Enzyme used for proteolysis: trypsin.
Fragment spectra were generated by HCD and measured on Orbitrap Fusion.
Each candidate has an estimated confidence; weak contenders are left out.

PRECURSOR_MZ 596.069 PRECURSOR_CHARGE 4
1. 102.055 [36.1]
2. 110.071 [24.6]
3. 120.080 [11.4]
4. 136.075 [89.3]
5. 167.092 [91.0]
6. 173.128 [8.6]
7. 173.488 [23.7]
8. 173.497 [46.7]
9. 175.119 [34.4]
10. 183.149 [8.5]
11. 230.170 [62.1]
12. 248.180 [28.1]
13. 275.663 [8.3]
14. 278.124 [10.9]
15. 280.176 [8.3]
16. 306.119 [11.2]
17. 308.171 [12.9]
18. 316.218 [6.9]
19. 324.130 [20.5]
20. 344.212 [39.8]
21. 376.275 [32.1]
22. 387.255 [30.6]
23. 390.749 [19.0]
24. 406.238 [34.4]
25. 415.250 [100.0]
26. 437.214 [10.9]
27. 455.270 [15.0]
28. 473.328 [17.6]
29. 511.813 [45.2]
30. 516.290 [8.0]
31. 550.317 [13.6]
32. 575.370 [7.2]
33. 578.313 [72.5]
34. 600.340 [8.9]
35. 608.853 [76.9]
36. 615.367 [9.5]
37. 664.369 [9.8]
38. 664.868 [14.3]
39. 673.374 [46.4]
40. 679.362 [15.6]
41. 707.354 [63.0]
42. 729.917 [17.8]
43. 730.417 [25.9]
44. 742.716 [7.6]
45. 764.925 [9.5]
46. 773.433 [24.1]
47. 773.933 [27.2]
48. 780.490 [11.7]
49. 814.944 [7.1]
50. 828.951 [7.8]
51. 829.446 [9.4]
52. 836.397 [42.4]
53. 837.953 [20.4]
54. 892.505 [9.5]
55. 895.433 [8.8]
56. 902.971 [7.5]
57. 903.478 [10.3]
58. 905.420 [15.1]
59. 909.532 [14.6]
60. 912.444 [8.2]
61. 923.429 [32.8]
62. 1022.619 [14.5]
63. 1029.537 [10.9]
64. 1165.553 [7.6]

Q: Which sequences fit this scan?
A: [+229.1629]-NAYEESLEH[+57.0215]LETFK[+229.1629]R, probable

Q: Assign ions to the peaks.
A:
102.055  immonium E
110.071  immonium H
120.080  immonium F
136.075  immonium Y
175.119  y(1)
230.170  whole tag
280.176  int H[+57.0215]L-CO
306.119  int EH[+57.0215]-H2O
308.171  int H[+57.0215]L
316.218  a(1)
324.130  int EH[+57.0215]
344.212  b(1)
387.255  a(2)
390.749  y(4)^2
406.238  y(7)^3
415.250  b(2)
437.214  int LEH[+57.0215]
455.270  y(5)^2
511.813  y(6)^2
550.317  a(3)
578.313  b(3)
600.340  y(7)-NH3^2
608.853  y(7)^2
664.369  y(8)-H2O^2
664.868  y(8)-H2O^2 iso1
673.374  y(8)^2
679.362  a(4)
707.354  b(4)
729.917  y(9)^2
730.417  y(9)^2 iso1
764.925  y(10)-NH3^2
773.433  y(10)^2
773.933  y(10)^2 iso1
780.490  y(4)
828.951  y(11)-H2O^2
829.446  y(11)-NH3^2
836.397  b(5)
837.953  y(11)^2
892.505  y(5)-NH3
895.433  a(6)
905.420  b(6)-H2O
909.532  y(5)
923.429  b(6)
1022.619  y(6)
1165.553  b(8)

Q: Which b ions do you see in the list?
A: b1, b2, b3, b4, b5, b6 and b8.

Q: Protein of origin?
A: Myosin-7 (MYH7, P79293), residues 1486 to 1500; it is shared, with other genes numbering 22.

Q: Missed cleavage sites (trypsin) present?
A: 1 altogether: after K14.